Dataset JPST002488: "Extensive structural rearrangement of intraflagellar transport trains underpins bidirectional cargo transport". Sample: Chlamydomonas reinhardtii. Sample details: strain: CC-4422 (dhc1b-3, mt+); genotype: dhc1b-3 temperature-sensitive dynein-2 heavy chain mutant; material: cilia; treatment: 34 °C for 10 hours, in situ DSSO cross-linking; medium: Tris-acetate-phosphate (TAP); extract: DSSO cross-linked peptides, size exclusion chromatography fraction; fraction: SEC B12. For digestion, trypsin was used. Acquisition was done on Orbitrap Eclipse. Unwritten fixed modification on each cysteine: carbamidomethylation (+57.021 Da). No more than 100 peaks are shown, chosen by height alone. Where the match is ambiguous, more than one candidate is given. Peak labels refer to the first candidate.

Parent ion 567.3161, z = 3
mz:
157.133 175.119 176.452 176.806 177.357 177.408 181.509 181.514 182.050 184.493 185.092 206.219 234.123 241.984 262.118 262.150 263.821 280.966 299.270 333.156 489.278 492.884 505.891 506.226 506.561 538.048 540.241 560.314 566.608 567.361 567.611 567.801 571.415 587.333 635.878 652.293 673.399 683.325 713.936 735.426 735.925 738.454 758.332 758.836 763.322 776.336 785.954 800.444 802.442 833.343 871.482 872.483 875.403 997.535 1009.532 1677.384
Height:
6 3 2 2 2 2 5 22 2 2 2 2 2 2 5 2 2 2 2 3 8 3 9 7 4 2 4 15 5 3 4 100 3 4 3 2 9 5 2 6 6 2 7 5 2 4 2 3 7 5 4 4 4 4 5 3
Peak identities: 175.119 is y1, 262.150 is y2, 489.278 is y4, 540.241 is b5-18, 560.314 is y5, 635.878 is y11^2, 673.399 is y6, 735.426 is y13^2, 735.925 is y13^2 M+1, 785.954 is y14^2, 802.442 is y7, 1009.532 is b9-18
Best hit: ETAQQLKVEIANLSR (almost certain)
Elemental formula: C72H126N22O25; Calculated monoisotopic mass: 1698.9264 Da; Error: +0.0 ppm; Matched intensity: 21%; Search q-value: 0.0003; Protein match: Cilia- and flagella-associated protein 58 (CFAP58, A8HUA1); Species: Chlamydomonas reinhardtii; Neutral mass: 1698.926 Da; Order not shown by the fragments: A3-Q4, Q5-V8, N12-L13